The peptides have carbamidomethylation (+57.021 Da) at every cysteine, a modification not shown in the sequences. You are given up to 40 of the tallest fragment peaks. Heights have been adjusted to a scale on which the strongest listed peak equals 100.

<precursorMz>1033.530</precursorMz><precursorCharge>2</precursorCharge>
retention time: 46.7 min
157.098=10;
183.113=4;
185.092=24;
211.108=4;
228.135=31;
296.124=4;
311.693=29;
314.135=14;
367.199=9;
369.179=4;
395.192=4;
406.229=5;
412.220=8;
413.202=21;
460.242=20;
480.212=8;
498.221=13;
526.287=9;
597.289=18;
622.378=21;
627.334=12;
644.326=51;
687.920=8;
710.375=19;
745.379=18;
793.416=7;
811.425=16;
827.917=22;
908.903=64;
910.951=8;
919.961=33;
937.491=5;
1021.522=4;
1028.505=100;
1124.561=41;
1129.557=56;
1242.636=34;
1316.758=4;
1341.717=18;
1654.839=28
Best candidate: LNPSPSEVITPWTPSPSEK
Confidence: 99%
Intensity explained: 71% | From protein: Smoothelin-like protein 2 (SMTNL2, Q2TAL5) | Location: 227-245 | Taxon: Homo sapiens | Neutral mass: 2065.045 Da | Residues the ladder does not order: L1-N2, P3-S4, P5-E7, P11-W12, P14-S15, P16-K19
Assignments:
157.098=10 (internal-PS-CO);
183.113=4 (none);
185.092=24 (internal-PS);
211.108=4 (b2-NH3);
228.135=31 (b2);
296.124=4 (internal-PSE-H2O);
311.693=29 (none);
314.135=14 (internal-PSE);
367.199=9 (none);
369.179=4 (internal-PSPS);
395.192=4 (b4-NH3);
406.229=5 (none);
412.220=8 (b4);
413.202=21 (internal-PSEV);
460.242=20 (y4);
480.212=8 (none);
498.221=13 (internal-PSPSE);
526.287=9 (internal-PSEVI);
597.289=18 (internal-PSPSEV);
622.378=21 (none);
627.334=12 (internal-PSEVIT);
644.326=51 (y6);
687.920=8 (none);
710.375=19 (none);
745.379=18 (y7);
793.416=7 (none);
811.425=16 (none);
827.917=22 (y15++);
908.903=64 (none);
910.951=8 (y17-H2O++);
919.961=33 (y17++);
937.491=5 (b9);
1021.522=4 (b10-NH3);
1028.505=100 (y9);
1124.561=41 (none);
1129.557=56 (y10);
1242.636=34 (y11);
1316.758=4 (none);
1341.717=18 (y12);
1654.839=28 (y15)

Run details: This sample is of Homo sapiens origin. Note that fragmentation was by HCD.